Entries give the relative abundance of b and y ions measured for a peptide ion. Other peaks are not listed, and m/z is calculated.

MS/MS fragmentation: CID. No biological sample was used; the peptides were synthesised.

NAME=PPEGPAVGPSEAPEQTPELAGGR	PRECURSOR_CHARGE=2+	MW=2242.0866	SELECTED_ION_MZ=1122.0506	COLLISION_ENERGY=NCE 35
{324.155, 2%} <b3>,
{360.199, 5%} <y4>,
{381.177, 5%} <b4>,
{473.283, 22%} <y5>,
{549.267, 20%} <b6>,
{602.326, 2%} <y6>,
{648.335, 46%} <b7>,
{677.833, 5%} <y13++>,
{699.378, 54%} <y7>,
{705.357, 10%} <b8>,
{769.876, 5%} <y15++>,
{798.387, 5%} <y16++>,
{800.426, 22%} <y8>,
{802.409, 5%} <b9>,
{889.441, 5%} <b10>,
{928.485, 32%} <y9>,
{931.966, 5%} <y19++>,
{1018.484, 37%} <b11>,
{1057.527, 10%} <y10>,
{1089.521, 29%} <b12>,
{1154.580, 83%} <y11>,
{1225.617, 61%} <y12>,
{1315.616, 12%} <b14>,
{1354.660, 7%} <y13>,
{1441.692, 7%} <y14>,
{1443.675, 12%} <b15>,
{1538.745, 37%} <y15>,
{1544.723, 7%} <b16>,
{1595.766, 100%} <y16>,
{1694.834, 12%} <y17>,
{1770.818, 5%} <b18>,
{1862.924, 2%} <y19>,
{1919.946, 5%} <y20>

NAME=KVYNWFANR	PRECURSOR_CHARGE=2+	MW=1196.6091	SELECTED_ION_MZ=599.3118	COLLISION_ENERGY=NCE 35
{175.119, 1%} <y1>,
{228.171, 5%} <b2>,
{289.162, 3%} <y2>,
{360.199, 13%} <y3>,
{391.234, 6%} <b3>,
{485.730, 1%} <y7++>,
{505.277, 3%} <b4>,
{507.267, 37%} <y4>,
{535.264, 2%} <y8++>,
{691.356, 5%} <b5>,
{693.347, 35%} <y5>,
{807.390, 35%} <y6>,
{838.425, 4%} <b6>,
{909.462, 2%} <b7>,
{970.453, 100%} <y7>,
{1023.505, 3%} <b8>,
{1069.521, 44%} <y8>

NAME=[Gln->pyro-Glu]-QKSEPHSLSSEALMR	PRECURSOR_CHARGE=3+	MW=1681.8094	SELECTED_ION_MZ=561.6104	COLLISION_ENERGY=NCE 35
{175.119, 5%} <y1>,
{228.608, 1%} <b4++>,
{240.134, 16%} <b2>,
{245.644, 2%} <y4++>,
{277.134, 3%} <b5++>,
{306.159, 6%} <y2>,
{310.165, 3%} <y5++>,
{327.166, 3%} <b3>,
{345.664, 14%} <b6++>,
{353.681, 3%} <y6++>,
{389.180, 9%} <b7++>,
{397.197, 6%} <y7++>,
{419.243, 9%} <y3>,
{445.722, 9%} <b8++>,
{453.739, 12%} <y8++>,
{456.209, 25%} <b4>,
{489.238, 12%} <b9++>,
{490.281, 31%} <y4>,
{497.255, 8%} <y9++>,
{532.754, 4%} <b10++>,
{553.262, 100%} <b5>,
{565.785, 5%} <y10++>,
{597.275, 7%} <b11++>,
{614.311, 49%} <y11++>,
{619.323, 13%} <y5>,
{632.794, 7%} <b12++>,
{678.832, 6%} <y12++>,
{689.336, 14%} <b13++>,
{690.321, 18%} <b6>,
{706.355, 17%} <y6>,
{722.348, 28%} <y13++>,
{754.856, 10%} <b14++>,
{777.353, 7%} <b7>,
{786.396, 1%} <y14++>,
{793.387, 33%} <y7>,
{890.437, 3%} <b8>,
{906.471, 38%} <y8>,
{977.469, 9%} <b9>,
{993.503, 13%} <y9>

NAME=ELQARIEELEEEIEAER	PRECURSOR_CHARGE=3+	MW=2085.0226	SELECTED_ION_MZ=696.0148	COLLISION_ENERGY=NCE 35
{243.134, 9%} <b2>,
{299.669, 4%} <b5++>,
{304.162, 19%} <y2>,
{356.211, 4%} <b6++>,
{371.193, 3%} <b3>,
{373.688, 5%} <y6++>,
{375.199, 51%} <y3>,
{420.732, 3%} <b7++>,
{438.209, 8%} <y7++>,
{442.230, 3%} <b4>,
{485.254, 5%} <b8++>,
{502.730, 9%} <y8++>,
{504.241, 76%} <y4>,
{541.796, 23%} <b9++>,
{559.272, 8%} <y9++>,
{598.331, 7%} <b5>,
{606.317, 48%} <b10++>,
{617.325, 60%} <y5>,
{670.838, 34%} <b11++>,
{688.315, 35%} <y11++>,
{711.415, 7%} <b6>,
{735.360, 100%} <b12++>,
{744.857, 3%} <y12++>,
{746.368, 31%} <y6>,
{791.902, 87%} <b13++>,
{822.907, 8%} <y13++>,
{840.457, 12%} <b7>,
{856.423, 82%} <b14++>,
{858.426, 12%} <y14++>,
{875.411, 34%} <y7>,
{891.941, 69%} <b15++>,
{922.455, 25%} <y15++>,
{956.463, 20%} <b16++>,
{969.500, 8%} <b8>,
{978.997, 4%} <y16++>,
{1004.453, 10%} <y8>,
{1082.584, 6%} <b9>,
{1117.537, 2%} <y9>,
{1211.627, 8%} <b10>,
{1246.580, 5%} <y10>,
{1340.669, 4%} <b11>,
{1469.712, 2%} <b12>

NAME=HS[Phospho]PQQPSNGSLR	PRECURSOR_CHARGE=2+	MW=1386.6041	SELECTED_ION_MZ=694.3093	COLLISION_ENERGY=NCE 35
{305.065, 29%} <b2>,
{375.235, 2%} <y3>,
{432.257, 9%} <y4>,
{507.195, 1%} <b9++>,
{530.176, 11%} <b4>,
{542.281, 6%} <y10++>,
{546.299, 2%} <y5>,
{607.253, 3%} <b11++>,
{625.780, 4%} <y11++>,
{633.331, 4%} <y6>,
{658.234, 56%} <b5>,
{730.384, 100%} <y7>,
{842.319, 2%} <b7>,
{858.443, 19%} <y8>,
{956.362, 4%} <b8>,
{986.501, 2%} <y9>,
{1083.554, 58%} <y10>,
{1250.552, 2%} <y11>